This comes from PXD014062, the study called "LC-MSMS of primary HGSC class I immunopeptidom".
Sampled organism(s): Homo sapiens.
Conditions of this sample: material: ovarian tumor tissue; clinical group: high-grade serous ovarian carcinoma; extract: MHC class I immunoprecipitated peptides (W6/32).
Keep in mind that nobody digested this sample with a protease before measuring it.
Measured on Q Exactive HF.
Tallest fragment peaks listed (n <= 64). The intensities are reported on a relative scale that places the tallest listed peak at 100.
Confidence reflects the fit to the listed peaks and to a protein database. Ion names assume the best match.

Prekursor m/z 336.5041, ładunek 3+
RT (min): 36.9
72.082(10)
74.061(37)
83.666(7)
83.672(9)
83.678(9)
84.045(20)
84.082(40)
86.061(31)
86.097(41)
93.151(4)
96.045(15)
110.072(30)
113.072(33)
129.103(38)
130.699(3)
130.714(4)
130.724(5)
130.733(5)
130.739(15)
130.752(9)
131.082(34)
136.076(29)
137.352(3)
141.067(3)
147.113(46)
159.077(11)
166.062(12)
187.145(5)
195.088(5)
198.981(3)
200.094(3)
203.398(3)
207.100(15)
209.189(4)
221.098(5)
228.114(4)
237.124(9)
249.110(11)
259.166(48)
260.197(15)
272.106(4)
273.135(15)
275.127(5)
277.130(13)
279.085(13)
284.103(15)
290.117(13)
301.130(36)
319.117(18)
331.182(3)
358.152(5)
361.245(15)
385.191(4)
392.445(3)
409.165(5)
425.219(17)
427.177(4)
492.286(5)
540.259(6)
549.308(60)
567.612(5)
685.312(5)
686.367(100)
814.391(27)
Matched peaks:
y6 686.37
y5 549.31
y1 147.11
immonium L/I 86.10
immonium K-17 84.08
y1-18 129.10
y1^2+ 74.06
int. YH 301.13
a2 131.08
immonium H 110.07
immonium Y 136.08
y7^2+ 425.22
y2 260.20
y3 361.25
int. YH-28 273.14
int. GMT 290.12
b2 159.08
int. HG 195.09
int. YHG 358.15
b4-18^2+ 221.10
y4 492.29
int. GMT-18 272.11
int. HGMT 427.18
b2-18 141.07
Match: GTYHGMTLK
Certainty: confident, 99%
Other contenders: none
Mods: none
Calculated mass: 1006.4906 Da
Mass error: -0.1 ppm
Taxon: Homo sapiens
Observed mass: 1006.490 Da
Order taken from the database: G1-T2